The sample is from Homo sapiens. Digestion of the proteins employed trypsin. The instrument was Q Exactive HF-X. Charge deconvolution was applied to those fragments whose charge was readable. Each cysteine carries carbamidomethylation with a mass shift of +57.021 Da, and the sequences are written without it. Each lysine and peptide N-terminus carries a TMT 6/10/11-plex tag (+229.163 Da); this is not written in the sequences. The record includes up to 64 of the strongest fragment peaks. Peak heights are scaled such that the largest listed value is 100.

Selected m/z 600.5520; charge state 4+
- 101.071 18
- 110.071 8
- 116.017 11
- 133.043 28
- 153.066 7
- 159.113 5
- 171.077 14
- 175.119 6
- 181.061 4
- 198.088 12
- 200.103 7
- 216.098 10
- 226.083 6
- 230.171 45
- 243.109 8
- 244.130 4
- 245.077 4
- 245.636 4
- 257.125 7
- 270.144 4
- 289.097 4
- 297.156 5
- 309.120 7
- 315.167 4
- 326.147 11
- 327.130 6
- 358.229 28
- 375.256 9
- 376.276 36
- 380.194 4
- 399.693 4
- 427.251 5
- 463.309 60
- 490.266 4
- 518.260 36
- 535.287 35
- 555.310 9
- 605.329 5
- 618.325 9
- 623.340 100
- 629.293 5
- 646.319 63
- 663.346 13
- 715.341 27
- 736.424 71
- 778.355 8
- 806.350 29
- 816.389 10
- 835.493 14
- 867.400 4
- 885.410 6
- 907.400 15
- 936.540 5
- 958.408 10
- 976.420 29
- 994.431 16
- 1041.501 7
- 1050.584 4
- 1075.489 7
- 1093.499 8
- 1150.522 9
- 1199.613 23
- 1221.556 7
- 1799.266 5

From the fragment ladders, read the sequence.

The precursor appears at m/z 600.5520 with charge 4+; its neutral mass is 2398.179 Da.

Reading from the C-terminal end, the y series starts at water plus a proton (19.018):
y1 376.276: +357.258 = K(+229.16)
y2 463.309: +87.033 = S
y3 623.340: +160.031 = C(+57.02)
y4 736.424: +113.084 = L/I
y5 835.493: +99.069 = V
y6 936.540: +101.047 = T
y7 1050.584: +114.044 = N
What is left from the last y ion to MH+: 1348.60 = a stretch that the mass alone does not identify

The b ions, taken from the N-terminus, build up from a proton (1.007):
b1 358.229: +357.222 = Q with the terminal +229.16
b2 518.260: +160.031 = C(+57.02)
b3 646.319: +128.059 = Q
b4 806.350: +160.031 = C(+57.02)
b5 907.400: +101.050 = T
b6 994.431: +87.031 = S
b7 1093.499: +99.068 = V
b8 1150.522: +57.023 = G
b9 1221.556: +71.034 = A

From b 1221.556, y 1050.584 and the neutral mass: 128.05 = Q

Peptide matched to the spectrum: QCQCTSVGAQNTVICSK, computed mass 2398.181 Da. These steps cannot tell L from I.

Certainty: near certain
Labelled peaks:
| m/z | ion |
|---|---|
| 101.071 | immonium Q |
| 133.043 | immonium C(cam) |
| 198.088 | internal NT-H2O |
| 200.103 | internal AQ |
| 216.098 | internal NT |
| 230.171 | whole tag |
| 243.109 | internal QN |
| 244.130 | internal SVG |
| 257.125 | internal GAQ |
| 289.097 | internal CQ |
| 297.156 | internal NTV-H2O |
| 315.167 | internal NTV |
| 358.229 | b1 |
| 376.276 | y1 |
| 463.309 | y2 |
| 490.266 | a2 |
| 518.260 | b2 |
| 605.329 | y3-H2O |
| 618.325 | a3 |
| 623.340 | y3 |
| 629.293 | b3-NH3 |
| 646.319 | b3 |
| 736.424 | y4 |
| 778.355 | a4 |
| 806.350 | b4 |
| 835.493 | y5 |
| 907.400 | b5 |
| 936.540 | y6 |
| 976.420 | b6-H2O |
| 994.431 | b6 |
| 1050.584 | y7 |
| 1075.489 | b7-H2O |
| 1093.499 | b7 |
| 1150.522 | b8 |
| 1221.556 | b9 |